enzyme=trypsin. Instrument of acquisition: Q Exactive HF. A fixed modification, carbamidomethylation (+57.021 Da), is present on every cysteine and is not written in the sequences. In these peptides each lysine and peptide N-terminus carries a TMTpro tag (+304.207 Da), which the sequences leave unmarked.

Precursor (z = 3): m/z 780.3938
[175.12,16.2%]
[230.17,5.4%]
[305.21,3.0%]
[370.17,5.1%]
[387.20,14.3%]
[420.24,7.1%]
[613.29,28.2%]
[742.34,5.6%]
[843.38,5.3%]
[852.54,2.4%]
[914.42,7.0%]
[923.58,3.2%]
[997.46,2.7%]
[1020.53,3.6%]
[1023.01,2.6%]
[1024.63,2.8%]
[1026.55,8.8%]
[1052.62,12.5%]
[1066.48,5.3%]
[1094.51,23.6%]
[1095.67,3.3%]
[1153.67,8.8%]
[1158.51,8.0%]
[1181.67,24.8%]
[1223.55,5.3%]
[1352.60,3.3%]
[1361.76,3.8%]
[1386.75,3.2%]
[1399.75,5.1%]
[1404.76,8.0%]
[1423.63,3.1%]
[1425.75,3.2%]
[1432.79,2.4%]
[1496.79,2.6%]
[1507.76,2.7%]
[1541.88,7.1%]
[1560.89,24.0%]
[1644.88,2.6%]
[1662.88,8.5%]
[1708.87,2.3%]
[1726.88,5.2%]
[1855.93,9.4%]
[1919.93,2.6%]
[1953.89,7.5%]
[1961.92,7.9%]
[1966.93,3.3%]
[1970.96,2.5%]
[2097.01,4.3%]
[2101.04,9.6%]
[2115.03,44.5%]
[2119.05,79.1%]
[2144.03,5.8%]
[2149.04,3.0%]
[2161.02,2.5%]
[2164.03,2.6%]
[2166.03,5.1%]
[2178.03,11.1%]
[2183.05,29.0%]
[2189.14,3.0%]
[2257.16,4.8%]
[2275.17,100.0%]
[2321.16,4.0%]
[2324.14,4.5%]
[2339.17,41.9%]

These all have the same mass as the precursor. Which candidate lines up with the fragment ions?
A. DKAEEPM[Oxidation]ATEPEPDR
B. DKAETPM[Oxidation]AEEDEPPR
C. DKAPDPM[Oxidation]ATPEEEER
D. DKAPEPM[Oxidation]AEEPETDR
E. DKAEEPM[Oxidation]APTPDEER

Answer: A, DKAEEPM[Oxidation]ATEPEPDR.

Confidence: very high, 99%
Peak assignments:
| m/z | ion |
|---|---|
| 175.12 | y_1 |
| 305.21 | intact tag |
| 370.17 | y_3-NH3 |
| 387.20 | y_3 |
| 420.24 | b_1 |
| 613.29 | y_5 |
| 742.34 | y_6 |
| 843.38 | y_7 |
| 852.54 | b_2 |
| 914.42 | y_8 |
| 923.58 | b_3 |
| 997.46 | y_9-CH4SO |
| 1024.63 | a_4 |
| 1052.62 | b_4 |
| 1094.51 | y_10-CH4SO |
| 1153.67 | a_5 |
| 1158.51 | y_10 |
| 1181.67 | b_5 |
| 1223.55 | y_11-CH4SO |
| 1352.60 | y_12-CH4SO |
| 1361.76 | b_7-CH4SO |
| 1423.63 | y_13-CH4SO |
| 1425.75 | b_7 |
| 1432.79 | b_8-CH4SO |
| 1496.79 | b_8 |
| 1662.88 | b_10-CH4SO |
| 1708.87 | b_10-H2O |
| 1726.88 | b_10 |
| 1855.93 | y_14-CH4SO |
| 1919.93 | y_14 |
| 2339.17 | precursor |